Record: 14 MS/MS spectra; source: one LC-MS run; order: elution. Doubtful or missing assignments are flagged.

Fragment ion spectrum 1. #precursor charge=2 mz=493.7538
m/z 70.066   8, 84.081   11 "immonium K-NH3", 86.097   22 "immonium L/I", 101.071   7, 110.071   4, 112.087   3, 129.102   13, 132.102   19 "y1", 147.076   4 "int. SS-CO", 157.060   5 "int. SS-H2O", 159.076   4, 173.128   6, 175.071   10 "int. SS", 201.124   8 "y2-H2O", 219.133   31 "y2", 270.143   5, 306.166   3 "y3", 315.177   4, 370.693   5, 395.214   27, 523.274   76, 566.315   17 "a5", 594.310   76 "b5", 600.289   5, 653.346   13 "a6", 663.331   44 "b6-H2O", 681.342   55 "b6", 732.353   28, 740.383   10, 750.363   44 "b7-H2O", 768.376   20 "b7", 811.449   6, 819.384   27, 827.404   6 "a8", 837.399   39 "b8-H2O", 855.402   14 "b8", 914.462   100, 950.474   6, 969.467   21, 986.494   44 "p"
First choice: KSFKCSSSL - 0.85 or anything else - 0.15
PTMs: none

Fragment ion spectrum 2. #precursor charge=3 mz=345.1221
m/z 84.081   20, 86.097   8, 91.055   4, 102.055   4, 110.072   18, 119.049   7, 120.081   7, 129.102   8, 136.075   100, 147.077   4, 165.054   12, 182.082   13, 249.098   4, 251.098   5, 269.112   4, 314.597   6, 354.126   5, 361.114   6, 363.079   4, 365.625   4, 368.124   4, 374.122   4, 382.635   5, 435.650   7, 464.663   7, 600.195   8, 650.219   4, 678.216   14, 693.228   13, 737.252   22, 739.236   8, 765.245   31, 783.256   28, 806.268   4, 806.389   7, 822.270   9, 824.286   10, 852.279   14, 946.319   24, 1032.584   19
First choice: none found

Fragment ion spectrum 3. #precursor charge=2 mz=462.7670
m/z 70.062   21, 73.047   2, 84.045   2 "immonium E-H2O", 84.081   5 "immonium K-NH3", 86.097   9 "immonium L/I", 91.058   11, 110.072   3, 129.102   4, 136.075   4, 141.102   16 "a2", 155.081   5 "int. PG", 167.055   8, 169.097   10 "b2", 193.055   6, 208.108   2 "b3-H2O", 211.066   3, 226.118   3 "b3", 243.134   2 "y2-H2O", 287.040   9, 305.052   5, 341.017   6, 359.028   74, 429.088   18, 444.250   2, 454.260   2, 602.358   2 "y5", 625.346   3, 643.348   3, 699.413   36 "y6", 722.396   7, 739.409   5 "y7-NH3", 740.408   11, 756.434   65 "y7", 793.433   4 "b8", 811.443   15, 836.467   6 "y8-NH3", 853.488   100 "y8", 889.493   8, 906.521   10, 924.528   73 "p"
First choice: APGPGRKEL - 0.95
PTMs: none

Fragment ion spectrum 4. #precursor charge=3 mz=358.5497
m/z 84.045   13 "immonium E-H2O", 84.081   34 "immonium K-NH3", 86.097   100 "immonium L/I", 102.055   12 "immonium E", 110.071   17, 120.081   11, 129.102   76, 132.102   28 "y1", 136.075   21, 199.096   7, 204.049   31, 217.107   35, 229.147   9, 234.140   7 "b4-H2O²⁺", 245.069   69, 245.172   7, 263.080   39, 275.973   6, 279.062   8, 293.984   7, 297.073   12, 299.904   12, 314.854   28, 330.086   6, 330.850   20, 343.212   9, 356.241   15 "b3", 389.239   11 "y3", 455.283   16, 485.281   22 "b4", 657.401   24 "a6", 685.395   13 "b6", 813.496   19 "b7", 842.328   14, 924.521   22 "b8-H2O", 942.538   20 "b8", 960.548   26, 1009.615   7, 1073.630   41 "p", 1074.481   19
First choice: RAKESLKEL - 0.85 or anything else - 0.15
PTMs: none

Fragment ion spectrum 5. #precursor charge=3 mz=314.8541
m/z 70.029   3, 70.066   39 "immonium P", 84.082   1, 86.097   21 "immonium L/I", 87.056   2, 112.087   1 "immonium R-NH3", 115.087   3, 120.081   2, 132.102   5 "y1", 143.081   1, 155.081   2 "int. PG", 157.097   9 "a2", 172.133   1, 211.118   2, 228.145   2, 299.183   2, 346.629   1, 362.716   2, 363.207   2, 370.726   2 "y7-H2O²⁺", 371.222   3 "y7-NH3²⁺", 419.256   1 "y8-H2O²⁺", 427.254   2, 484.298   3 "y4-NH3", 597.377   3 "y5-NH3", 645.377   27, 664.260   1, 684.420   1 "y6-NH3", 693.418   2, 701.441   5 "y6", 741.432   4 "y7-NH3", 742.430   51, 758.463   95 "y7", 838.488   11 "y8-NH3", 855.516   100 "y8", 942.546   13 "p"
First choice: SPGSLRRGL - 0.95
PTMs: none

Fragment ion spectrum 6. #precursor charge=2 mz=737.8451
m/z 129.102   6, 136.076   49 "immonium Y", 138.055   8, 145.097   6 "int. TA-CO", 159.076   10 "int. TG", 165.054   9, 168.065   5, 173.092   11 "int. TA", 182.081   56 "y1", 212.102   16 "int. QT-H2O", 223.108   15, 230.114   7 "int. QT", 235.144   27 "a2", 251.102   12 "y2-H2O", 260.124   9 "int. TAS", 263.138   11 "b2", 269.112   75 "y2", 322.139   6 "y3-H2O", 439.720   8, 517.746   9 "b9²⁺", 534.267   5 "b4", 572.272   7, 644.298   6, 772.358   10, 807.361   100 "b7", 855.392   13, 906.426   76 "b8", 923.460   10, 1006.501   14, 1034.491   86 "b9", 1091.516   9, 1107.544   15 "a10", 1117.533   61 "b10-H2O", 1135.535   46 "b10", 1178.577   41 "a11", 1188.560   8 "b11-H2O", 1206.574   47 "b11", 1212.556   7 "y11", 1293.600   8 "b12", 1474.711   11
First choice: YVDRTGDVQTASY - 0.99
PTMs: none

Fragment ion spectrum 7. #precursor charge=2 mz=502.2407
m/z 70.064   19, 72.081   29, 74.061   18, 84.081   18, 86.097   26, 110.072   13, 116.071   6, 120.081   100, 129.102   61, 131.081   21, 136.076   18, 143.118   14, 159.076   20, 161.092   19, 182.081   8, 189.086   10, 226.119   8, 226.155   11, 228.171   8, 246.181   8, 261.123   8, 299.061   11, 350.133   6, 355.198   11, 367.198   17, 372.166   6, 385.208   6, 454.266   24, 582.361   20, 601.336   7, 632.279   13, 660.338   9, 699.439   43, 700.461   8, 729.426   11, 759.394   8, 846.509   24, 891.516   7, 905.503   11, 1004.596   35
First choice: none found

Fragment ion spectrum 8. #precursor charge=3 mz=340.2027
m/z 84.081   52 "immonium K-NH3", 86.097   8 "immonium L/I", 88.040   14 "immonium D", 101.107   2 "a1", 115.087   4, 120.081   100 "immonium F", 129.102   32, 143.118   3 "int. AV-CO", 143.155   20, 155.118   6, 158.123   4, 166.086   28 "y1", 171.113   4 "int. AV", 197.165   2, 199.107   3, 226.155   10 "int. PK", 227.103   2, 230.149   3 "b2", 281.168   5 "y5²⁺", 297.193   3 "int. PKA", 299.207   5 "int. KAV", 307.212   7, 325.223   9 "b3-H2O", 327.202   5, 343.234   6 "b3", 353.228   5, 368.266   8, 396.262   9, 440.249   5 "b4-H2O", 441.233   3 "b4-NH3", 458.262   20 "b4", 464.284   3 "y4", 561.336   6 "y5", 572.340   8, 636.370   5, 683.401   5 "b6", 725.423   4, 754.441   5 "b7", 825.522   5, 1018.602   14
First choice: KTLDPKAVF - 0.90 or KTIDPKVAF - 0.10
Another sequence also explains some of the peaks.
PTMs: none

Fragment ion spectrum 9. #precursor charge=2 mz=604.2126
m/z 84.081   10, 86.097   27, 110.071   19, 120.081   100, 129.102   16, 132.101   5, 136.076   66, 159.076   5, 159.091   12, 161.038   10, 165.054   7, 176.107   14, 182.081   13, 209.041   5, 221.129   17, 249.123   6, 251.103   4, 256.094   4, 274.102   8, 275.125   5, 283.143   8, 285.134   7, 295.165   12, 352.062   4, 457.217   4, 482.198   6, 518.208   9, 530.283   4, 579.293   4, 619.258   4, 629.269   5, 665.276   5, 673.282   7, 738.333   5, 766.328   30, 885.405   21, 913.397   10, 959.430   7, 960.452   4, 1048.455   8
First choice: not identified

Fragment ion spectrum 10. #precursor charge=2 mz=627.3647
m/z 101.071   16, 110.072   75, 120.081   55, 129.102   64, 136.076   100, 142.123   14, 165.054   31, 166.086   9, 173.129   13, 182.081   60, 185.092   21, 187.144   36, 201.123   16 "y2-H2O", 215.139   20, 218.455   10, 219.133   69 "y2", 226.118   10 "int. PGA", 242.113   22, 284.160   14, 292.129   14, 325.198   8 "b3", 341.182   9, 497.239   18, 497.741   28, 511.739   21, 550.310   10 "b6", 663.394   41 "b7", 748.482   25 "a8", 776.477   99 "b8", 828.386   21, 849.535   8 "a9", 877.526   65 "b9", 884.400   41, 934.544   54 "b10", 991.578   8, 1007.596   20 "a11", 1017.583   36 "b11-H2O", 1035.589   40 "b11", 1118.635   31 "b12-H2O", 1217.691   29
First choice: APRPGALLTGTTV - 0.99
PTMs: none

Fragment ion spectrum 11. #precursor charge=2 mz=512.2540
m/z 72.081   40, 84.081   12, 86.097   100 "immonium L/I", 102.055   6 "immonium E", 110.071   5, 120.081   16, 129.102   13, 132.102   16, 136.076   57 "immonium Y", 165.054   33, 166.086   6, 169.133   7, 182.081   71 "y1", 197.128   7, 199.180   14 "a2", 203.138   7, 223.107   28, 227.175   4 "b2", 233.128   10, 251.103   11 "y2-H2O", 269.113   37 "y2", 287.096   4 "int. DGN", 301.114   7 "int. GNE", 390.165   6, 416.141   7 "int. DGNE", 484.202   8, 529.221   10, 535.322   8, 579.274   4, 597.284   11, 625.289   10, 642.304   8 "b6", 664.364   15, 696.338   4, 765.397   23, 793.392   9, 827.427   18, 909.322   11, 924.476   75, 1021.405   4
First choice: ILDGNELSY - 0.95
PTMs: none

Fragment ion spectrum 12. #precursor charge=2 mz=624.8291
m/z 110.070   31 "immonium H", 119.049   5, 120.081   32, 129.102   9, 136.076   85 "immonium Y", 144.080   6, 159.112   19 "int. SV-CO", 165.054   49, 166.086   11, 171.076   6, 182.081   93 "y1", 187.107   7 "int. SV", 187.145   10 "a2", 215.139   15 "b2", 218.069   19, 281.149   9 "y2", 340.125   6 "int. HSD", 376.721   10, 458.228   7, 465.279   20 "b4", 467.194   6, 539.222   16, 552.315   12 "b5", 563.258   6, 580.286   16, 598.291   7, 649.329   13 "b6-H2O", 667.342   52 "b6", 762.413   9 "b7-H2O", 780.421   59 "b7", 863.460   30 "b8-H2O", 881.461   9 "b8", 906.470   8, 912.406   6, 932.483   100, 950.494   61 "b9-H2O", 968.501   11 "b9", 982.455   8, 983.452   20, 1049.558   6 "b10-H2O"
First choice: TLIHSDLTSVY - 0.99
PTMs: none

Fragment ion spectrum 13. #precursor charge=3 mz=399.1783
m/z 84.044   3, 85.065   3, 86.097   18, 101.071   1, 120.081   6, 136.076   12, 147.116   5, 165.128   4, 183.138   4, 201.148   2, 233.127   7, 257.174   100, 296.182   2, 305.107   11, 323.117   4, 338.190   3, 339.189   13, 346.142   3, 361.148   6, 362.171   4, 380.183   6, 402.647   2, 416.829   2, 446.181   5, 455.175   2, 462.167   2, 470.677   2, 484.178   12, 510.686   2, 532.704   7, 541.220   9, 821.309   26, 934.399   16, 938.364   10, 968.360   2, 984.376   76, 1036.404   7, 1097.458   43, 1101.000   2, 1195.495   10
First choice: no reliable match

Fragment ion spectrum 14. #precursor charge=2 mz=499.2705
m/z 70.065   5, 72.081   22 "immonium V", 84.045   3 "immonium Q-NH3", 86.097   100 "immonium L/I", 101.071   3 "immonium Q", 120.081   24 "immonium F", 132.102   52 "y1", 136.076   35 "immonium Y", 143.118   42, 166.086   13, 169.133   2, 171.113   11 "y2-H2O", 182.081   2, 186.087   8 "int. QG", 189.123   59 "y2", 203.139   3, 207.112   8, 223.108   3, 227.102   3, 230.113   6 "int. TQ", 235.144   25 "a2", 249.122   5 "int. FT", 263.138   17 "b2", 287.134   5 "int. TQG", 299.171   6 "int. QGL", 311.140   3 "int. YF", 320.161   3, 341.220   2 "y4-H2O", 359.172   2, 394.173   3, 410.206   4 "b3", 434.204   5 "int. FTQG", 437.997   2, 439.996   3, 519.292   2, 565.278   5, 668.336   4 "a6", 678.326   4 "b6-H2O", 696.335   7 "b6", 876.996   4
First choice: VYFTQGLGL - 0.90
PTMs: none

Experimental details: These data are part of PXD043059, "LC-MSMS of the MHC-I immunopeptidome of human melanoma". Origin (species): Homo sapiens. Sample details: extract: MHC class I immunoprecipitated peptides. Which protease was used? None; the peptides were measured undigested. Source instrument: orbitrap.